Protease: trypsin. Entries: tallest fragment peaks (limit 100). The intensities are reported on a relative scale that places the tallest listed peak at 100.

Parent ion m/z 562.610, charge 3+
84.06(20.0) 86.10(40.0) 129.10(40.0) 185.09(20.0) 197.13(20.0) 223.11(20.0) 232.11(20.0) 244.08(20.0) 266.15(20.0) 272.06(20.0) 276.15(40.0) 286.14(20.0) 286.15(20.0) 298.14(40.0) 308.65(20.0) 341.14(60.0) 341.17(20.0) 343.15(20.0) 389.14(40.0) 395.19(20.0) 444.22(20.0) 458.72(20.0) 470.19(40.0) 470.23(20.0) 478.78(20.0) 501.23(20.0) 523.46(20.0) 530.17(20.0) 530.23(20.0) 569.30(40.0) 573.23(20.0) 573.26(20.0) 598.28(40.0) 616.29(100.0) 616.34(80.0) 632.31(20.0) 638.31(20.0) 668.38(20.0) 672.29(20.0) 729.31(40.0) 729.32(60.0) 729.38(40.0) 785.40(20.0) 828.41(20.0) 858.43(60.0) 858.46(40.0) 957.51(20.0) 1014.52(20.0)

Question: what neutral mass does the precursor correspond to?
The m/z less the proton mass (1.00728), all multiplied by 3, is 1684.808 Da.

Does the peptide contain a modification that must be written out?
Yes, the following: carbamidomethylation on C2.

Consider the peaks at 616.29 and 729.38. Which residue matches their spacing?
A residue mass of 113.08, that of leucine or isoleucine (L/I), matches the observed gap of 113.09.

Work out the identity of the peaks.
m/z 616.29: y5
m/z 308.65: y5++
m/z 729.38: y6 +I
m/z 858.43: y7 +E
m/z 1014.52: y9 +GV
m/z 389.14: b3 +EC[+57.0215]V
m/z 573.23: b5 +PS
m/z 672.29: b6 +V
m/z 729.32: b7 +G
m/z 828.41: b8 +V
m/z 129.10: y1-H2O
m/z 501.23: y4-H2O
m/z 598.28: y5-H2O
m/z 341.14: int(PNE)
m/z 470.19: int(PNEE)
m/z 86.10: immonium L/I

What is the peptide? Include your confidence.
EC[+57.0215]VPSVGVEIPNEEK [98%]

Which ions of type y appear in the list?
y5, y6, y7 and y9.

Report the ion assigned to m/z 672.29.
At m/z 672.29: b6, corresponding to the first 6 residues (ECVPSV), charge 1+.